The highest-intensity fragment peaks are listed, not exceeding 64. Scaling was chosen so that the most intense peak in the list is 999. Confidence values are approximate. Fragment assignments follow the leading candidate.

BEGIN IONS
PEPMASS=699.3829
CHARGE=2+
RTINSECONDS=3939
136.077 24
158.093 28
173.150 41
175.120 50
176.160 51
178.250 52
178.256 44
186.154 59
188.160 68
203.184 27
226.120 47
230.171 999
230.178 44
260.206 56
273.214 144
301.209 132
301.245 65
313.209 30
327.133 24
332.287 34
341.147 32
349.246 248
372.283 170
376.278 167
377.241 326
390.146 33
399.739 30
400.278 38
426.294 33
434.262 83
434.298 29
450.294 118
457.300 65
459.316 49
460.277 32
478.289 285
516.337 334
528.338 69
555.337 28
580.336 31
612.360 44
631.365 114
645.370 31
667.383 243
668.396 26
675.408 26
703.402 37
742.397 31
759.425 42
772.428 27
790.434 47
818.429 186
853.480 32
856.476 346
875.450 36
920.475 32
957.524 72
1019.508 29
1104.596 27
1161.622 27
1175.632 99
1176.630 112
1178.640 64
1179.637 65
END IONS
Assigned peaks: tag ion (230.17), int. PQD (341.15), a1 (349.25), y1 (376.28), b1 (377.24), a2 (450.29), y2-CH4SO (459.32), b2-H2O (460.28), b2 (478.29), y3-CH4SO (516.34), y3 (580.34), y4-CH4SO (631.37), precursor-CH4SO++ (667.38), a4 (675.41), b4 (703.40), y5-CH4SO (759.43), a5 (790.43), b5 (818.43), y6-CH4SO (856.48), b6 (875.45), y6 (920.48), y7-CH4SO (957.52)
Leading candidate: [TMT6plex]-FTPQDGM[Oxidation]K[TMT6plex] (prob. 99%)
PTMs: a TMT 6/10/11-plex tag on the N-terminus, oxidation on M7 and a TMT 6/10/11-plex tag on K8
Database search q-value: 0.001
Protein: Exodeoxyribonuclease 7 large subunit (xseA, Q24V00)
Species: Desulfitobacterium hafniense
Precursor neutral mass: 1396.751 Da

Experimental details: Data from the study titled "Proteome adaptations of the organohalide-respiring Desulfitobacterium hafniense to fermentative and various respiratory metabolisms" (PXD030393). Sample source (organism): Desulfitobacterium hafniense DCB-2. Proteins were digested with trypsin. The spectra come from Orbitrap Fusion Lumos, and fragmentation was by HCD.